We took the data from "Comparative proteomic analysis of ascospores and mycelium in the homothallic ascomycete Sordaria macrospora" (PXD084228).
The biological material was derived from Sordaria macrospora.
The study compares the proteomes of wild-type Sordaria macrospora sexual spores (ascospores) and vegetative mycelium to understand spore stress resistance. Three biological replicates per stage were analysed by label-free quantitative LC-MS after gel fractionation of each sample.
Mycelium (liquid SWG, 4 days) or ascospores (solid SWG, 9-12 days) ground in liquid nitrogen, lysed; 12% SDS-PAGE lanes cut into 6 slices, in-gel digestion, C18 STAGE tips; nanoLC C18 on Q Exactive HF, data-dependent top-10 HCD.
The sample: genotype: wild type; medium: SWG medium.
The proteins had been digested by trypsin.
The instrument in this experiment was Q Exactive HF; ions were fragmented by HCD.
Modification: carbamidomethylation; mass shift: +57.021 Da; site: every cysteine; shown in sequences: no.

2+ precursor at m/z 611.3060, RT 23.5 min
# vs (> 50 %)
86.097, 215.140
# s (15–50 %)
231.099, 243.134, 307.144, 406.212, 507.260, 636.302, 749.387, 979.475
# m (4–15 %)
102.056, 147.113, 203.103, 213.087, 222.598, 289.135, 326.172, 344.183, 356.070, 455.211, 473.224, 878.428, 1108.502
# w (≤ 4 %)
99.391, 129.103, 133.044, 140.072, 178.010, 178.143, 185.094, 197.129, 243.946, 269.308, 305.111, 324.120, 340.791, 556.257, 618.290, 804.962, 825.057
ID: IETELETVCK, probability 99%
Molecular formula: C51H88N12O20S | Precursor mass error: +1.3 ppm | Explained intensity: 89% | Source protein: 14-3-3 domain-containing protein (SMACR_04577, A0A8S9A2I6) | Order taken from the database: I1-E2
Fragment assignments: 86.097 (Imm-L/I), 102.056 (Imm-E), 129.103 (y1-H2O), 133.044 (Imm-C(cam)), 147.113 (y1), 203.103 (int ET-CO), 213.087 (int ET-H2O), 215.140 (a2), 231.099 (int ET), 243.134 (b2), 289.135 (y2-H2O), 307.144 (y2), 326.172 (b3-H2O), 344.183 (b3), 406.212 (y3), 455.211 (b4-H2O), 473.224 (b4), 507.260 (y4), 618.290 (y5-H2O), 636.302 (y5), 749.387 (y6), 878.428 (y7), 979.475 (y8)